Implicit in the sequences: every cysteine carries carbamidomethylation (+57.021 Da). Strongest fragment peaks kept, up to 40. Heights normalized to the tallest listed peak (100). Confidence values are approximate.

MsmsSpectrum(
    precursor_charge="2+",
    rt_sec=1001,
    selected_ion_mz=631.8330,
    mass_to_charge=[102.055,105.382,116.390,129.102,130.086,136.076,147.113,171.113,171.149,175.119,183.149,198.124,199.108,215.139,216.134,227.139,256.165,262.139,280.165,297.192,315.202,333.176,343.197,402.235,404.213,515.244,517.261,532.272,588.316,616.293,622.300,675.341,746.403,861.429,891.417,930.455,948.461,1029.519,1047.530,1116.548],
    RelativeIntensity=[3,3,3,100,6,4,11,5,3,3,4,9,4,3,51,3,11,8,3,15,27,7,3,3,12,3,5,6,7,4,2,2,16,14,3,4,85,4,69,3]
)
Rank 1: SKVSDLTQAAN(deam)K
Reliability: 99%
Modifications: deamidation on N11
Molecular formula: C52H91N15O21
Monoisotopic mass: 1261.6514 Da
Error: +0.0 ppm
Explained intensity: 90%
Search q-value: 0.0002
From protein: Desmin (DES, P17661)
Location: 298-309
Observed mass: 1261.651 Da
Order not shown by the fragments: L6-T7
Ions assigned:
147.113  y1
262.139  y2
333.176  y3
404.213  y4
532.272  y5
746.403  y7
861.429  y8
948.461  y9
1047.530  y10
588.316  y11^2
216.134  b2
315.202  b3
402.235  b4
517.261  b5
1116.548  b11
129.102  y1-H2O
130.086  y1-NH3
515.244  y5-NH3
616.293  y6-NH3
930.455  y9-H2O
1029.519  y10-H2O
198.124  b2-H2O
199.108  b2-NH3
297.192  b3-H2O
215.139  internal LT
343.197  internal LTQ

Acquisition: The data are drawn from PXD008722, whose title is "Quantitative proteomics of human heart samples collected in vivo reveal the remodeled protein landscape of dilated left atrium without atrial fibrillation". This one is from Homo sapiens. Experimental condition: material: right atrium biopsy; clinical group: mitral valve regurgitation; fraction: 5. The digestion used trypsin. Fragment spectra were generated by HCD and measured on Q Exactive.